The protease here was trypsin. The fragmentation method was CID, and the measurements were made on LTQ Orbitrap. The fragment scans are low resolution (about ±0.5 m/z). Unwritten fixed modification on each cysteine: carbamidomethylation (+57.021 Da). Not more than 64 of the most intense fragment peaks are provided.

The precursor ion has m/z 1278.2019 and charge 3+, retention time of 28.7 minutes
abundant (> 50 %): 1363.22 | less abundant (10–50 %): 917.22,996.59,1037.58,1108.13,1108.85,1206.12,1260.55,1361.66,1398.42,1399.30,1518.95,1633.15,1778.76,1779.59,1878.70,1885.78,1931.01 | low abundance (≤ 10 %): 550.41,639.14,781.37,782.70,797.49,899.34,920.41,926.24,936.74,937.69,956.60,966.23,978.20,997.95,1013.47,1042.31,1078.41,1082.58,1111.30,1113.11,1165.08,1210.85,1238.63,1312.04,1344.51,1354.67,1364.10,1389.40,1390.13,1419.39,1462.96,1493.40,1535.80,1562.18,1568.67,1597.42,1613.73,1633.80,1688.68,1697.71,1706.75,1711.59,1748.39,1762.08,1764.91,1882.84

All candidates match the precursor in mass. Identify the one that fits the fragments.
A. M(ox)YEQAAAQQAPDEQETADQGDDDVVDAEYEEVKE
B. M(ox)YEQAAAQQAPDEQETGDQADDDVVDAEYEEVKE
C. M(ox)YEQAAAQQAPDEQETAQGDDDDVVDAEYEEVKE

The answer is A. Looking at matched b and y ions, we get 21 for A, 17 for B and 19 for C.

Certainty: 99%
Ions assigned:
y24++ 1363.22
b9 1037.58
b25++ 1361.66
y25++ 1398.42
y8 996.59
b28++ 1518.95
y30++ 1633.15
b17 1878.70
y18++ 1013.47
y17++ 978.20
y15 1711.59
b26++ 1419.39
b24++ 1312.04
y28++ 1562.18
y16++ 920.41
y26++ 1462.96
b5 639.14
b15 1706.75
b7 781.37
y32++ 1762.08